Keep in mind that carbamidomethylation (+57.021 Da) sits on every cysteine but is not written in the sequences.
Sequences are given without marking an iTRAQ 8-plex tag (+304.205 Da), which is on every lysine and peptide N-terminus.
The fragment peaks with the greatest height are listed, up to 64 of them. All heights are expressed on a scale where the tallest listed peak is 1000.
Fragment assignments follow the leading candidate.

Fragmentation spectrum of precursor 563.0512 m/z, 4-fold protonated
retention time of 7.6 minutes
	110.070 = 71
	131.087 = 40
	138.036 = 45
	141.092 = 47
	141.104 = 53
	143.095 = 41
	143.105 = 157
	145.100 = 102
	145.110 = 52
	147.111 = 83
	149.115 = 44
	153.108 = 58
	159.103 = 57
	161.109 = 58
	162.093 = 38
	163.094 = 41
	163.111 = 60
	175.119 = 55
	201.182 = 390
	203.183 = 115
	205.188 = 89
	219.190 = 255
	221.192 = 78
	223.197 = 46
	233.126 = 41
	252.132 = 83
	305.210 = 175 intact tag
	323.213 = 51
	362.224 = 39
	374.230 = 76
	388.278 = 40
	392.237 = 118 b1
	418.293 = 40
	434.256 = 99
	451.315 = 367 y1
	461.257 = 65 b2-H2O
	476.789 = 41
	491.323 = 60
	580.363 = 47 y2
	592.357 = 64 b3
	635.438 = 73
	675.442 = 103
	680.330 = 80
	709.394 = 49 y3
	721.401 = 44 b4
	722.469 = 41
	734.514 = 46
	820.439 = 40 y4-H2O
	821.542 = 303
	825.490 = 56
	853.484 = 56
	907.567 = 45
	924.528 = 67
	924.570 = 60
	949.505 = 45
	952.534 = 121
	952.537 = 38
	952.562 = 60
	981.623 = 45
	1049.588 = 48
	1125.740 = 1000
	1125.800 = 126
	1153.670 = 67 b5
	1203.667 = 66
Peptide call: SSLEKEEEEEK (confidence 90%)
Modifications: only the fixed ones; Elemental formula: C75[13C]21H161N22[15N]3O35; Theoretical neutral mass: 2248.2203 Da; Precursor error: -19.8 ppm; Matched intensity: 17%; Bond coverage: 7 of 10; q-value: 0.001; Neutral mass: 2248.176 Da

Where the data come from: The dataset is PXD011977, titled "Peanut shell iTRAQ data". Sample source (organism): Arachis hypogaea. The sample: run type: fraction series; material: shell; extract: high-pH reversed-phase peptide fraction; itraq channels: mixed treatment conditions. Proteins were subjected to digestion with trypsin. The mass spectrometer was TripleTOF 5600.